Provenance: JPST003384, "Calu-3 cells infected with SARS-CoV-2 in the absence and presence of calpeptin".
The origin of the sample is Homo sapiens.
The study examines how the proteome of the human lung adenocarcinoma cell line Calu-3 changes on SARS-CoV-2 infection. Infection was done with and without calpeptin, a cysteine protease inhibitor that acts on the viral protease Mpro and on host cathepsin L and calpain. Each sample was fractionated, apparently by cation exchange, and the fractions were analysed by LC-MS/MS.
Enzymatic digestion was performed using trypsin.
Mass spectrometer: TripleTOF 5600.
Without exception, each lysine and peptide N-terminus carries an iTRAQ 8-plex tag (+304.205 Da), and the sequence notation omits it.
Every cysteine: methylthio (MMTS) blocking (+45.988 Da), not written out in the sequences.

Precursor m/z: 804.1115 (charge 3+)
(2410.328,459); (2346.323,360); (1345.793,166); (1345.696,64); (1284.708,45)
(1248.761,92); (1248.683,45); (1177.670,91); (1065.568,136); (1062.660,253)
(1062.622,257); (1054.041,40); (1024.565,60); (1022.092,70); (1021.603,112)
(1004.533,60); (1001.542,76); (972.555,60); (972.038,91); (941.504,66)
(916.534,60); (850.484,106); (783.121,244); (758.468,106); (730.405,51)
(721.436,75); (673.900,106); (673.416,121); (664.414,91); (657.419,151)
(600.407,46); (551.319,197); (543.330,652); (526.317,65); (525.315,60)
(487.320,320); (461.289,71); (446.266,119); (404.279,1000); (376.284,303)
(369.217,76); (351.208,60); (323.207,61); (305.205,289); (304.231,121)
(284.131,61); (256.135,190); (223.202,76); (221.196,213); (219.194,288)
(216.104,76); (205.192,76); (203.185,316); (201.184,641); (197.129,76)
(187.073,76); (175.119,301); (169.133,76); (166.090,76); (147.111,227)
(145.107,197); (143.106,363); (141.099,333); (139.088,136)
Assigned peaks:
175.12: y1 +R
446.27: y4 +GTI
543.33: y5 +P
1062.66: y7 +SK
1177.67: y8 +D
1345.79: y10 +PA
730.41: y11²⁺ +N
404.28: b1 +V
551.32: b2 +M[Oxidation]
664.41: b3 +L
721.44: b4 +G
1065.57: b7 +ETN
525.32: y5-H2O
487.32: b2-CH4SO
600.41: b3-CH4SO
376.28: a1
2410.33: prec
369.22: PGTI internal
Possible peptides: {"VM[Oxidation]LGETNPADSKPGTIR": "firm, 99%"}
Elemental formula: C89[13C]14H176N28[15N]2O33S
Monoisotopic mass: 2409.3147 Da
Precursor error: -0.8 ppm
Intensity explained: 40%
Backbone bonds with an ion: 11 of 16
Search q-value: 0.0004
Observed mass: 2409.313 Da
Residues whose order the peaks leave open: E5-T6, P8-A9, S11-K12, G14-I16